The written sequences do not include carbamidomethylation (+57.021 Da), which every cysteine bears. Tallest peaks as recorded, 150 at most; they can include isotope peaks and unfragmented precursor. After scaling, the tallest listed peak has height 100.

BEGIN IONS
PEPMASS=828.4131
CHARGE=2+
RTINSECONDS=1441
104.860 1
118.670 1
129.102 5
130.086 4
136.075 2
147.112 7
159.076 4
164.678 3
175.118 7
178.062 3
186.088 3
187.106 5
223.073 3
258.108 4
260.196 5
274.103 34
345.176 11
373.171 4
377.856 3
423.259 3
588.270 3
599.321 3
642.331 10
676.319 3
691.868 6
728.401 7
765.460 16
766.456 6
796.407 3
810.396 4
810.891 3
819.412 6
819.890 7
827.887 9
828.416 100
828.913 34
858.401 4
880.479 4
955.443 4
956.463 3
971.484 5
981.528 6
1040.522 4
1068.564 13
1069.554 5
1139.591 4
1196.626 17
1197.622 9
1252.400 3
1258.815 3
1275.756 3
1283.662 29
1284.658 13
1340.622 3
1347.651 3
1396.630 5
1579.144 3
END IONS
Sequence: TGDVSGASTDSRVYIK (very high, 99%)
PTMs: none; Chemical formula: C69H114N20O27; Calculated monoisotopic mass: 1654.8162 Da; Error: -2.8 ppm; Intensity explained: 75%; Bonds covered: 12 of 15; Precursor neutral mass: 1654.812 Da
What each peak is:
147.11: y1
260.20: y2
423.26: y3
765.46: y6
880.48: y7
981.53: y8
1068.56: y9
1139.59: y10
1196.63: y11
1283.66: y12
642.33: y12(2+)
691.87: y13(2+)
159.08: b2
274.10: b3
373.17: b4
1396.63: b14
129.10: y1-H2O
130.09: y1-NH3
345.18: a4
819.41: precursor-H2O(2+)
828.42: precursor(2+)
187.11: internal VS
136.08: immonium Y
828.91: precursor(2+) 13C
1197.62: y11 13C
1284.66: y12 13C

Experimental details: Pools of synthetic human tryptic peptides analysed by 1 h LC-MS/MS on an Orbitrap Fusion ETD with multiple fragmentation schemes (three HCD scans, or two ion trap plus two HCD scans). Sample conditions: run type: standard. The method of fragmentation was HCD. The sample consists of synthetic peptides.